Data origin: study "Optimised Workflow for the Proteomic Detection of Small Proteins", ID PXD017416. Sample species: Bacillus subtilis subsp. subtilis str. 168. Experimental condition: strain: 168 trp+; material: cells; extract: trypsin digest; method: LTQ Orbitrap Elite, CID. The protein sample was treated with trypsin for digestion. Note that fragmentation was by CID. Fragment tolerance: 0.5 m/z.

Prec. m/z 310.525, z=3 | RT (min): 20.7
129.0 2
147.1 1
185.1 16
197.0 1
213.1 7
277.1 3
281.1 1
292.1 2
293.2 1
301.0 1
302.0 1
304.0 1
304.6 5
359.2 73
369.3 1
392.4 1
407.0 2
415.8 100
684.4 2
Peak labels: y7(2+) 415.8; b2 +VI 213.1; b5(2+) +RPS 277.1; b6 +M 684.4; y7-H2O(2+) 407.0; a2 or b3(2+) 185.1; y6(2+) or y3-H2O 359.2; parent-H2O(3+) 304.6
Ranking:
* VIRPSMVK | near certain, 99%
Modified residues: none | Backbone bonds with an ion: 4 of 7 | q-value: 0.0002 | Protein match: Protein GrpE (grpE, P15874) | Position in protein: 177-184